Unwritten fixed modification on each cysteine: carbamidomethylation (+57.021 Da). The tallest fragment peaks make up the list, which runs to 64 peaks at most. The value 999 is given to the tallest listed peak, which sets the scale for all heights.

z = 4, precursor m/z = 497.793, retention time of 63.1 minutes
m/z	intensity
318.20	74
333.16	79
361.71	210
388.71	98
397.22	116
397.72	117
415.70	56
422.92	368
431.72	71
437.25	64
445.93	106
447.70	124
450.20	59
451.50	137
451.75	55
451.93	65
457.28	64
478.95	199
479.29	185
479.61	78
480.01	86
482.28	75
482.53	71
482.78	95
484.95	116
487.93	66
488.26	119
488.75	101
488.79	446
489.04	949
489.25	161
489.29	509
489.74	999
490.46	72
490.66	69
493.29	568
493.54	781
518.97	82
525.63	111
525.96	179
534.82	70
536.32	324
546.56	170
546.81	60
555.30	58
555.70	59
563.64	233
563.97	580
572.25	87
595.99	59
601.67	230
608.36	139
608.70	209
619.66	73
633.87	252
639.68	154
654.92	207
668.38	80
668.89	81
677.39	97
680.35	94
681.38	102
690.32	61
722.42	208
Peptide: KKVQDKLIDPTSVTRLF (confidence 70%)
Precursor neutral mass: 1987.143 Da
Fragment matches: precursor-NH3^4 493.54, precursor-H2O^4 493.29, b11^3 422.92, y4 536.32, b11^2 633.87, y6^2 361.71, b16^3 iso1 608.70, y6 722.42, b16^3 608.36, b13^3 484.95, b12^2 677.39, b12-H2O^2 iso1 668.89, b12-H2O^2 668.38, y5^2 318.20, b9^2 534.82, b12^3 451.93, y8-H2O^2 451.75

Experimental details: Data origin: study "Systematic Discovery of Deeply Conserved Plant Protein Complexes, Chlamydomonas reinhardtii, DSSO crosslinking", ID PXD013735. Source species: Chlamydomonas reinhardtii. Recorded for this sample: run type: fraction series; strain: UTEX 90; material: whole-cell native extract; treatment: DSSO crosslinking (0.5 mM, 1 hour); extract: size exclusion chromatography fraction of native extract; fraction: SEC fraction 16. The proteins were cleaved with chymotrypsin. Mass spectrometer: Orbitrap Fusion Lumos. Fragmentation method: CID.